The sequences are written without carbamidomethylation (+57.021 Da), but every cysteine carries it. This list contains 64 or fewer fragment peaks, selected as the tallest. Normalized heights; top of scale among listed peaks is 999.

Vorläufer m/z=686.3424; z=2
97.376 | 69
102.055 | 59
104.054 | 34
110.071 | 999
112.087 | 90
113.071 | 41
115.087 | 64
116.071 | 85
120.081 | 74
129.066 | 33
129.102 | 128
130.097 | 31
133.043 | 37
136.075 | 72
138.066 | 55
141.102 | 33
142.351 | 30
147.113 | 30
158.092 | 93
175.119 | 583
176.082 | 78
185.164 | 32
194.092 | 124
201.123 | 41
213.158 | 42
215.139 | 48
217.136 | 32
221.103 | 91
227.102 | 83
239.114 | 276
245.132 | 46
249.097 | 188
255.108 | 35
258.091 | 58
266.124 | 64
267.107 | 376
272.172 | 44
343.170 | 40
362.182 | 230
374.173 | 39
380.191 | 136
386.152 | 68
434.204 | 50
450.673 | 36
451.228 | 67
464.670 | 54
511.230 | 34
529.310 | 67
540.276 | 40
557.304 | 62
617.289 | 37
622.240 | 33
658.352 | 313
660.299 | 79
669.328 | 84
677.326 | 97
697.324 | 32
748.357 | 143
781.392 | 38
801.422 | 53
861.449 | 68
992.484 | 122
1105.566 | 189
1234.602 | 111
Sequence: HEIMIAPEFER - very high
Modified residues: none
Theoretical neutral mass: 1370.6653 Da
Bonds covered: 8 of 10
Source protein: Dynein light chain roadblock (LC7, Q9SWQ6)
Organism: Chlamydomonas reinhardtii
Precursor neutral mass: 1370.670 Da
Fragment annotation:
97.376 | 69 ?
102.055 | 59 immonium E
104.054 | 34 immonium M
110.071 | 999 immonium H
112.087 | 90 immonium R-17
113.071 | 41 ?
115.087 | 64 ?
116.071 | 85 ?
120.081 | 74 immonium F
129.066 | 33 ?
129.102 | 128 ?
130.097 | 31 ?
133.043 | 37 ?
136.075 | 72 ?
138.066 | 55 ?
141.102 | 33 ?
142.351 | 30 ?
147.113 | 30 ?
158.092 | 93 y1-17
175.119 | 583 y1
176.082 | 78 ?
185.164 | 32 ?
194.092 | 124 ?
201.123 | 41 ?
213.158 | 42 ?
215.139 | 48 ?
217.136 | 32 IM-28 internal
221.103 | 91 ?
227.102 | 83 PE internal
239.114 | 276 a2
245.132 | 46 IM internal
249.097 | 188 b2-18
255.108 | 35 ?
258.091 | 58 ?
266.124 | 64 ?
267.107 | 376 b2
272.172 | 44 ?
343.170 | 40 ?
362.182 | 230 b3-18
374.173 | 39 EIM internal
380.191 | 136 b3
386.152 | 68 ?
434.204 | 50 y3-17
450.673 | 36 ?
451.228 | 67 y3
464.670 | 54 ?
511.230 | 34 b4
529.310 | 67 ?
540.276 | 40 ?
557.304 | 62 ?
617.289 | 37 ?
622.240 | 33 ?
658.352 | 313 ?
660.299 | 79 y5-17
669.328 | 84 ?
677.326 | 97 y5
697.324 | 32 ?
748.357 | 143 y6
781.392 | 38 ?
801.422 | 53 ?
861.449 | 68 y7
992.484 | 122 y8
1105.566 | 189 y9
1234.602 | 111 y10

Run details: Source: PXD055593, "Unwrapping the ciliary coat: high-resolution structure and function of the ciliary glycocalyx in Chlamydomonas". The specimen is from Chlamydomonas reinhardtii. Recorded for this sample: strain: M32; genotype: wild type; material: isolated cilia. Cleaved with trypsin. Instrument: Q Exactive HF; fragmentation: HCD.